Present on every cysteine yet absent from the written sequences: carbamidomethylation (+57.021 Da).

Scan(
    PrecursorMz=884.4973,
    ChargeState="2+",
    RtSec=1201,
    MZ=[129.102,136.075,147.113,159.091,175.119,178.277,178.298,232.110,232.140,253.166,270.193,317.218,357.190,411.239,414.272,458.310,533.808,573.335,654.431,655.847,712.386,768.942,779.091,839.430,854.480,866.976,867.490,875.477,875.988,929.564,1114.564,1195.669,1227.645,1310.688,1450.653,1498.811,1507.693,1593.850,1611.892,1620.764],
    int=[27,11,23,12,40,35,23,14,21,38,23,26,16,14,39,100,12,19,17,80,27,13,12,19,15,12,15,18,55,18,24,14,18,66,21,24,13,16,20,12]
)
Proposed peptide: LRSALLFQHEDLIGR, high
Elemental formula: C79H130N24O22
Calculated monoisotopic mass: 1766.9792 Da
Precursor mass error: +0.5 ppm
Share of listed intensity explained: 66%
Cleavages seen: 10 of 14
Protein: Piwi-like protein 1 (Piwil1, Q9JMB7)
Position in protein: 146-160
Precursor neutral mass: 1766.980 Da
Order taken from the database: L1-R2, S3-L5, F7-Q8
Ions assigned: y_1 175.119 | y_2 232.140 | b_2-17 253.166 | b_2 270.193 | b_4-17 411.239 | y_4 458.310 | b_9^2+ 533.808 | y_5 573.335 | b_6 654.431 | b_11^2+ 655.847 | b_12^2+ 712.386 | b_13^2+ 768.942 | y_7 839.430 | p-18^2+ 875.477 | p-17^2+ 875.988 | b_8 929.564 | y_9 1114.564 | b_10 1195.669 | y_10 1227.645 | b_11 1310.688 | y_13 1498.811 | b_14 1593.850

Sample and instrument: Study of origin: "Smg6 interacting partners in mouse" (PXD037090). Derived from Mus musculus. Digestion was done with trypsin. Acquired on LTQ Orbitrap Elite with HCD.